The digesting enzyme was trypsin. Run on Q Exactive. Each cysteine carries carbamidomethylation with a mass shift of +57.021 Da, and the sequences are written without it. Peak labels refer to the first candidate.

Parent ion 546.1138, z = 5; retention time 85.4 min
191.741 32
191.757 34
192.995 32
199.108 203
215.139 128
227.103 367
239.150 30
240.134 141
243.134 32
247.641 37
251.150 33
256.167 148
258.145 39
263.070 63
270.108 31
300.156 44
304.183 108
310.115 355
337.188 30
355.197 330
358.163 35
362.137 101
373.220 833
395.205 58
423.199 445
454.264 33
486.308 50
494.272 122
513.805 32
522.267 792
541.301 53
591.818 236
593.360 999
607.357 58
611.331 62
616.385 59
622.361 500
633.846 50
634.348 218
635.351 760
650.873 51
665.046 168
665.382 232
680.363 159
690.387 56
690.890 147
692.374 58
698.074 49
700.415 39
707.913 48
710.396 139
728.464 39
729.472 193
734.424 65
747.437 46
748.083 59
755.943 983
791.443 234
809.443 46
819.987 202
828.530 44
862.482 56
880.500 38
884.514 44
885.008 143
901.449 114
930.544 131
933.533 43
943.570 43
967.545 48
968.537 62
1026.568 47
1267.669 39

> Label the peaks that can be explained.
y3 (373.220), y4 (486.308), y8 (930.544), y10²⁺ (593.360), y11²⁺ (650.873), y13²⁺ (755.943), y14²⁺ (819.987), y15²⁺ (884.514), y16³⁺ (622.361), y18³⁺ (665.046), y19³⁺ (698.074), b3 (310.115), b4 (423.199), b5 (522.267), b6 (635.351), b7 (734.424), b8 (791.443), b9 (862.482), y13-NH3²⁺ (747.437), a4 (395.205), a5 (494.272), a6 (607.357), int. PT (199.108), int. PE (227.103), int. EK-H2O (240.134), int. HL (251.150), int. EK (258.145), int. PEK-H2O (337.188), int. PEK (355.197), int. KPLD (454.264), int. PEKPLD (680.363), y18³⁺ isotope (665.382)

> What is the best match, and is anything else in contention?
- DGHLVLVGAPEKPLDVRPFSLIPTR [high]

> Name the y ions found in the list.
y3, y4, y8, y10, y11, y13, y14, y15, y16, y18 and y19.

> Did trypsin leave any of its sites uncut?
No.